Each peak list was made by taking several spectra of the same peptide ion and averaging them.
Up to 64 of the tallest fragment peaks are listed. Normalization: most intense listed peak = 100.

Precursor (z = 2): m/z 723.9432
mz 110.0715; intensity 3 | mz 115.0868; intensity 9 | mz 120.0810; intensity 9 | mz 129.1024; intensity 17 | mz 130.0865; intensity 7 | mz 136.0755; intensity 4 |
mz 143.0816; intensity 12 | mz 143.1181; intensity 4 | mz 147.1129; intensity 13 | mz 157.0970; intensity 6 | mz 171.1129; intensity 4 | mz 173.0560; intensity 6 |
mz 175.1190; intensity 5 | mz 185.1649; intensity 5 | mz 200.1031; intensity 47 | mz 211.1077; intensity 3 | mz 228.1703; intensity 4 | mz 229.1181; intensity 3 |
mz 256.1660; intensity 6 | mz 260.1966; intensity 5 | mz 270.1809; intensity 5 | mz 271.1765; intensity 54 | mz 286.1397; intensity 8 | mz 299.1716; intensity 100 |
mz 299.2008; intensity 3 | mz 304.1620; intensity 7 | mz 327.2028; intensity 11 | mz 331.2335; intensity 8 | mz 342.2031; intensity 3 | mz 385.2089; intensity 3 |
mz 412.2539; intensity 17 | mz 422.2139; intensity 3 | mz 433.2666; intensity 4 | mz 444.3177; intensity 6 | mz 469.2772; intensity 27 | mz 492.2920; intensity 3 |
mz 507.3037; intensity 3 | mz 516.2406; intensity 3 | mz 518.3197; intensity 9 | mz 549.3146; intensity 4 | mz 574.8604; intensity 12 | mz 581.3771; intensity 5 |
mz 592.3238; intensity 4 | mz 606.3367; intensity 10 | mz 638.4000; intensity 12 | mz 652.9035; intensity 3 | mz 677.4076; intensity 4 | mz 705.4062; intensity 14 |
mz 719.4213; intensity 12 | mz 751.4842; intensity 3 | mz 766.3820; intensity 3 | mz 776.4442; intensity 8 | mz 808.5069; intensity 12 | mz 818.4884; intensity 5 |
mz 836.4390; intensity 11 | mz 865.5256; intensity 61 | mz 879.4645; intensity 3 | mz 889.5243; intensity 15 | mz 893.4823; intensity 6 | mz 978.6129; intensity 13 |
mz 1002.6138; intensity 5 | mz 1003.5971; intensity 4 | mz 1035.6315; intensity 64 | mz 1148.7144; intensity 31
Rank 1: (carb)-VGVIGIGGLGHIAIK
Match probability: 99%
Mods: carbamylation on the N-terminus | Elemental formula: C66H115N19O17 | Cleavages seen: 14 of 14 | From protein: Aldehyde reductase Ahr (ahr, P27250) | Organism: Escherichia coli
Assignments: imm H = 110.0715; a1 = 115.0868; y1-H2O = 129.1024; y1-NH3 = 130.0865; b1 = 143.0816; int IG-CO = 143.1181; y1 = 147.1129; int GV = 157.0970; int IG = 171.1129; b2 = 200.1031; y2 = 260.1966; int GVI = 270.1809; a3 = 271.1765; b3 = 299.1716; int GVIG = 327.2028; y3 = 331.2335; b4 = 412.2539; y9^2+ = 433.2666; y4 = 444.3177; b5 = 469.2772; y11^2+ = 518.3197; y12^2+ = 574.8604; y5 = 581.3771; y6 = 638.4000; y14^2+ = 652.9035; y7 = 751.4842; y8 = 808.5069; y9 = 865.5256; y10 = 978.6129; y11 = 1035.6315; y12 = 1148.7144

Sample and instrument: The biological source of the sample is Escherichia coli. The experiment used HCD for fragmentation.